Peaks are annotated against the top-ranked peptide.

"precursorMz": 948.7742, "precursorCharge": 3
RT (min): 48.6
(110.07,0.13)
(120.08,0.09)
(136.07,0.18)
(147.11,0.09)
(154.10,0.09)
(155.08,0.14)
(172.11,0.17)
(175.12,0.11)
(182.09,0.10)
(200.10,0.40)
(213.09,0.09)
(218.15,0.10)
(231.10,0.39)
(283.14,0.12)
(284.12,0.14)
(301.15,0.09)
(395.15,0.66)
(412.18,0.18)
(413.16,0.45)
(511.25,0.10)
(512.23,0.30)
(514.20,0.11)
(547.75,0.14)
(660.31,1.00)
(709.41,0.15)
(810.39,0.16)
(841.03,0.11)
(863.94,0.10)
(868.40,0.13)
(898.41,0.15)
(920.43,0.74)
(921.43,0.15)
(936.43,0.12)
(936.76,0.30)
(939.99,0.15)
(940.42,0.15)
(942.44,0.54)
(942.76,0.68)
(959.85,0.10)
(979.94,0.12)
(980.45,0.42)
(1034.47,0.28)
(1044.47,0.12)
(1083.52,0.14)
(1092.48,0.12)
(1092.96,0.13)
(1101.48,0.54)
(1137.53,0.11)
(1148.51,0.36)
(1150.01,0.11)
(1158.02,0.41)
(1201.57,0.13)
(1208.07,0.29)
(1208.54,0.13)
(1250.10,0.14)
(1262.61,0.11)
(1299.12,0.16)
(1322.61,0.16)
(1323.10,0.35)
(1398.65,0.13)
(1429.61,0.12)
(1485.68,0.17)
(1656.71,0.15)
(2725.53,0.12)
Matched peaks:
- y(6), 660.31
- y(8), 920.43
- p-NH3 3+, 942.76
- y(18) 2+, 1101.48
- p-H2O 3+, 942.44
- b(4)-NH3, 413.16
- y(16) 2+ 13C, 980.45
- y(19) 2+, 1158.02
- b(2), 200.10
- internal TE, 231.10
- y(10), 1148.51
- b(5)-NH3, 512.23
- y(9), 1034.47
- b(4)-H2O, 412.18
- Imm-Y, 136.07
- y(13), 1485.68
- a(2), 172.11
- y(22) 2+, 1322.61
- y(15) 2+, 898.41
- b(3)-NH3, 284.12
- Imm-H, 110.07
- y(12), 1398.65
- y(18)-NH3 2+, 1092.96
- b(8)-NH3, 868.40
- y(17) 2+, 1044.47
- y(18)-H2O 2+, 1092.48
- b(3)-H2O, 283.14
- y(16) 2+, 979.94
- b(5)-H2O, 511.25
- b(2)-H2O, 182.09
- y(2), 218.15
- b(3), 301.15
- internal TE-H2O, 213.09
- y(1), 147.11
- Imm-F, 120.08
Ranked matches: {"QATEVLNEYFYSHLNNPYPSEEAK picked at isotope +1": "fairly confident"}
Molecular formula: C128H183N31O43
Calculated monoisotopic mass: 2842.3086 Da
Cleavages seen: 15 of 23
Source protein: Pre-B-cell leukemia transcription factor 4 (PBX4, Q9BYU1)
Stretches of unproven order: Q1-A2, E4-V5, F10-Y11, H13-L14, P17-Y18, P19-E22

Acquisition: The sample derives from Homo sapiens. The digest was prepared with trypsin. The fragmentation method was HCD.